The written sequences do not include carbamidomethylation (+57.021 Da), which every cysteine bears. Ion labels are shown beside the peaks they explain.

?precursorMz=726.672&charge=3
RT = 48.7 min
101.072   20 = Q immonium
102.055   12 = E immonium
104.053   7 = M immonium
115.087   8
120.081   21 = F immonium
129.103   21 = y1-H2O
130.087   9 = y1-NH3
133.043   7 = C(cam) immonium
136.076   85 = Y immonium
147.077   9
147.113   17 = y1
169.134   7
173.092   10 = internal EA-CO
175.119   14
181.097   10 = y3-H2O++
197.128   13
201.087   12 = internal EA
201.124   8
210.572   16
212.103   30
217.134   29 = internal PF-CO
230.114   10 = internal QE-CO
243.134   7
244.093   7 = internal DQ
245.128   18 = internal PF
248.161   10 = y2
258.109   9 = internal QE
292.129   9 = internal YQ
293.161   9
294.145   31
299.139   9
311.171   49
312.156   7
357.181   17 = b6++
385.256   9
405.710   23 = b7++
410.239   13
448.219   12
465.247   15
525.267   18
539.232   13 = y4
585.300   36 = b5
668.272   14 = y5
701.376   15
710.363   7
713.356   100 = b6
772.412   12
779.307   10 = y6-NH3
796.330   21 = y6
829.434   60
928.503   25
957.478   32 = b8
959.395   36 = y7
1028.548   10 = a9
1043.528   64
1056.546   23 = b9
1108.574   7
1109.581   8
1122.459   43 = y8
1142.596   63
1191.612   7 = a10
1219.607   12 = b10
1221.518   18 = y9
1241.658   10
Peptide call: IREADQPFVYYQECMTK 0.99
Modifications: only the fixed ones
Chemical formula: C96H144N24O30S2
Explained intensity: 57%
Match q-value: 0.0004
Source protein: Talin-2-like (LOC116304195, A0A6P8IU60)
Residues: 1870-1886
Precursor neutral mass: 2176.994 Da
Residues the ladder does not order: I1-D5, C14-M15

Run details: Organism(s): Actinia fragacea. Experimental condition: extract: SDT buffer protein extract, trypsin digest. Cleavage enzyme: trypsin. MS instrument: Q Exactive HF | fragmentation: HCD.